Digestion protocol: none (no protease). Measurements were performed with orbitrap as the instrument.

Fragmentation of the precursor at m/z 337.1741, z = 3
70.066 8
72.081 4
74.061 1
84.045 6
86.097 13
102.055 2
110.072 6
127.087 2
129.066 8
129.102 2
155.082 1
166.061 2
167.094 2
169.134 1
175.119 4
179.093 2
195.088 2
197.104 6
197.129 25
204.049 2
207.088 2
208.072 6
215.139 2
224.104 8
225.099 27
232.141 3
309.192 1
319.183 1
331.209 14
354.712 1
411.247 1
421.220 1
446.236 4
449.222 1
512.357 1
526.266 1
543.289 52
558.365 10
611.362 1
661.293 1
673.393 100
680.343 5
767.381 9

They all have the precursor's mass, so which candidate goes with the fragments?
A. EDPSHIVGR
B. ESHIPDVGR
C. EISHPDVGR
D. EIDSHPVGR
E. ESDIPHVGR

It is C, EISHPDVGR. For the b and y ions, the match counts are 3 for A, 5 for B, 7 for C, 4 for D and 3 for E.

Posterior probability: 0.99
Peak identities: 543.29 is y5, 331.21 is y3, 86.10 is imm. L/I, 767.38 is y7, 70.07 is imm. P, 84.05 is imm. E-18, 110.07 is imm. H, 680.34 is y6, 175.12 is y1, 446.24 is y4, 72.08 is imm. V, 232.14 is y2, 215.14 is a2, 102.06 is a1, 661.29 is b6-18, 526.27 is y5-17